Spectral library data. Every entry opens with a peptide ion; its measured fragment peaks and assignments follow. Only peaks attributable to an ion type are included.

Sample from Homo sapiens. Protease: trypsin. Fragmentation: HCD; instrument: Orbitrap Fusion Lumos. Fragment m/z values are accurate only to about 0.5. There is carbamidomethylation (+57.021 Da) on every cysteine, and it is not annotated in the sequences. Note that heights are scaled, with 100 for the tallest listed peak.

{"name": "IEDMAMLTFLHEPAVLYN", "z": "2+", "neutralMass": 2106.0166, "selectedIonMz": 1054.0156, "mz_array": [215.2, 243.2, 279.1, 296.2, 358.2, 409.3, 560.3, 676.4, 691.3, 1303.7, 1431.6, 1432.7, 1547.8, 1599.7, 1600.8, 1670.8, 1698.8, 1699.8, 1811.9, 1812.9], "intensity_array": [38, 36, 43, 100, 93, 26, 45, 32, 27, 49, 83, 68, 23, 50, 36, 27, 50, 48, 31, 34], "ann": ["a2", "b2", "y2-NH3", "y2", "b3", "y3", "b5", "y6", "b6", "y11", "b12", "b12 isotope", "y13", "b14", "b14 isotope", "a15", "b15", "b15 isotope", "b16", "b16 isotope"]}
How sure: 98%